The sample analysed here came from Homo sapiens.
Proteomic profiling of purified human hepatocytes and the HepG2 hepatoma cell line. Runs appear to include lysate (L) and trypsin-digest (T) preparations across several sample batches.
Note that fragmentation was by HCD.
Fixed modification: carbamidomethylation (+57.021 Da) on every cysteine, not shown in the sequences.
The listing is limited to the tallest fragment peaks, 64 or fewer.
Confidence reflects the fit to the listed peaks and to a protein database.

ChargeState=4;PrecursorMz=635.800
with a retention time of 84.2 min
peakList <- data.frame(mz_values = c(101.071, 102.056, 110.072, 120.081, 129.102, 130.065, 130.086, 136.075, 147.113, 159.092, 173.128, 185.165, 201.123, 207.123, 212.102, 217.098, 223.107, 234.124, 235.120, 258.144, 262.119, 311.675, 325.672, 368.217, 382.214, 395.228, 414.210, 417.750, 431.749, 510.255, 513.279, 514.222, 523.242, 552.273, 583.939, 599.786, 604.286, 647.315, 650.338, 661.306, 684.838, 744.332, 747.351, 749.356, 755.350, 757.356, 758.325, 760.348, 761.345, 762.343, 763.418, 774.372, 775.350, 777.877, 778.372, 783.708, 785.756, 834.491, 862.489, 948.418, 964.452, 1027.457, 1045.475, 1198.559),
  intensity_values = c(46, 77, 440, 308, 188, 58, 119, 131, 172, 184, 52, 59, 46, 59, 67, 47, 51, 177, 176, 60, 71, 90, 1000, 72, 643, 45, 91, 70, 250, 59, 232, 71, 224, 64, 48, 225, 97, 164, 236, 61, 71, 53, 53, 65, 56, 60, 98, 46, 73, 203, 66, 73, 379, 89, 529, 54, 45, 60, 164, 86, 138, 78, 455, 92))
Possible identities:
- NFARN(deam)GNPNGEGLPHWPEYNQK: probable
Modified residues: deamidation on N5
Elemental formula: C112H158N34O35
Calculated monoisotopic mass: 2539.1629 Da
Share of listed intensity explained: 48%
Backbone bonds with an ion: 12 of 21
Source protein: Liver carboxylesterase 1 (CES1, P23141)
Taxon: Homo sapiens
Annotated peaks: 101.071 immonium Q | 102.056 immonium E | 110.072 immonium H | 120.081 immonium F | 129.102 y1-H2O | 130.086 y1-NH3 | 136.075 immonium Y | 147.113 y1 | 159.092 immonium W | 207.123 internal-PH-CO | 212.102 internal-NP | 234.124 a2 | 235.120 internal-PH | 258.144 y2-NH3 | 262.119 b2 | 552.273 y4 | 599.786 y9++ | 604.286 b5 | 647.315 y10-H2O++ | 661.306 b6 | 684.838 y11++ | 747.351 a7 | 749.356 y12++ | 758.325 b7-NH3 | 760.348 y20+++ | 761.345 y6-NH3 | 775.350 b7 | 777.877 y13++ | 778.372 y6 | 964.452 y7 | 1198.559 y9